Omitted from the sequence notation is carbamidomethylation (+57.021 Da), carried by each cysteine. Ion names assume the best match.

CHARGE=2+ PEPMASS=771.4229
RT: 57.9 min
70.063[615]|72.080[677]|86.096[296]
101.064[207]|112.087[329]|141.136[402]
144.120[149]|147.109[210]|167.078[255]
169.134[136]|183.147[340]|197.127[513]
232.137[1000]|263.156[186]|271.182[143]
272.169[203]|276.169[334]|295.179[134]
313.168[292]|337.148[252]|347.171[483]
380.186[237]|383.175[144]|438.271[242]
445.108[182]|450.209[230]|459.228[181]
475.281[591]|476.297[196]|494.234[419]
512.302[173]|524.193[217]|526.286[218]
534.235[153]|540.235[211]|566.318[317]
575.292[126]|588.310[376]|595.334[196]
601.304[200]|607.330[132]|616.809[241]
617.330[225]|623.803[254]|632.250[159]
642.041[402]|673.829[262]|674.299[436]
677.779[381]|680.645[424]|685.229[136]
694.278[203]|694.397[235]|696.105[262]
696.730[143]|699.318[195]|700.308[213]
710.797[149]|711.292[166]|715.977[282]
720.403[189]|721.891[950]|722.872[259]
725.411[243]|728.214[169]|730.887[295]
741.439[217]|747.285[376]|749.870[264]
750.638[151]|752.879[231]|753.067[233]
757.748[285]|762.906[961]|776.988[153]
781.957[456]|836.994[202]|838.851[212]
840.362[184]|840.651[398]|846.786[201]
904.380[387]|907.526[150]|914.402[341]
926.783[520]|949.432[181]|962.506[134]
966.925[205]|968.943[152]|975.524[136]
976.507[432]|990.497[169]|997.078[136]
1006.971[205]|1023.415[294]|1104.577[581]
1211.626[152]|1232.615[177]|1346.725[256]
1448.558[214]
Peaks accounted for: 232.137 -> y2, 347.171 -> y3, 494.234 -> y4, 607.330 -> y5, 720.403 -> y6, 976.507 -> y8, 1104.577 -> y9, 1232.615 -> y10, 721.891 -> y12++, 197.127 -> b2, 438.271 -> b4, 694.397 -> b6, 169.134 -> a2, 762.906 -> parent-NH3++, 70.063 -> imm. P, 72.080 -> imm. V, 86.096 -> imm. L/I, 112.087 -> imm. R-NH3
Best match: VPLQQQQLLFN(deam)GR [secure]
Modified residues: deamidation on N11 | Monoisotopic mass: 1540.8362 Da | Matched intensity: 30% | Bonds covered: 11 of 12 | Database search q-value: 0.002 | Protein: DNA damage-inducible protein 1 (L484_023749, W9RCT4) | Protein positions: 36-48 | Precursor neutral mass: 1540.831 Da | Residues the ladder does not order: G12-R13

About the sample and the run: Species: Morus alba. Sample conditions: material: suspension culture cells; extract: total protein, phenol extraction, tryptic digest. Proteins were digested with trypsin. How were the spectra acquired? On 6550 iFunnel Q-TOF LC/MS, using CID.